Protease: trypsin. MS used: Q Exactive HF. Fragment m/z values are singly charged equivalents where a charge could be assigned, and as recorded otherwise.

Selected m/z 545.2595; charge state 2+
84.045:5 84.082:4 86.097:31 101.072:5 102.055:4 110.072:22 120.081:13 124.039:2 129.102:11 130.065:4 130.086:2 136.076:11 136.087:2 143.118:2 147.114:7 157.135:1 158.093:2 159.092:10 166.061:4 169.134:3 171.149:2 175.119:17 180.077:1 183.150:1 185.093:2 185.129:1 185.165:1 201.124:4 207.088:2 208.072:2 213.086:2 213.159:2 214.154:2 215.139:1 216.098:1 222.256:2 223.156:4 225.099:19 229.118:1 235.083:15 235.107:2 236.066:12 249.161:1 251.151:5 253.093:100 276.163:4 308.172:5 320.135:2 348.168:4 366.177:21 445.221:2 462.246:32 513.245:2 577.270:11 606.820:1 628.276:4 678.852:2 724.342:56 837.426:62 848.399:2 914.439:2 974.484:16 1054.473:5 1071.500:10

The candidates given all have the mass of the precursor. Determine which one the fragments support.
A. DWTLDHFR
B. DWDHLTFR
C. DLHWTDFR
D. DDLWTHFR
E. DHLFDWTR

The answer is E. Looking at matched b and y ions, we get 2 for A, 2 for B, 5 for C, 2 for D and 11 for E.

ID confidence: very high, 99%
Fragment ions:
86.097 → immonium L/I
110.072 → immonium H
120.081 → immonium F
158.093 → y1-NH3
159.092 → immonium W
175.119 → y1
223.156 → HL-CO internal
225.099 → a2
235.083 → b2-H2O
251.151 → HL internal
253.093 → b2
276.163 → y2
348.168 → b3-H2O
366.177 → b3
445.221 → y3-NH3
462.246 → y3
513.245 → b4
577.270 → y4
628.276 → b5
724.342 → y5
837.426 → y6
974.484 → y7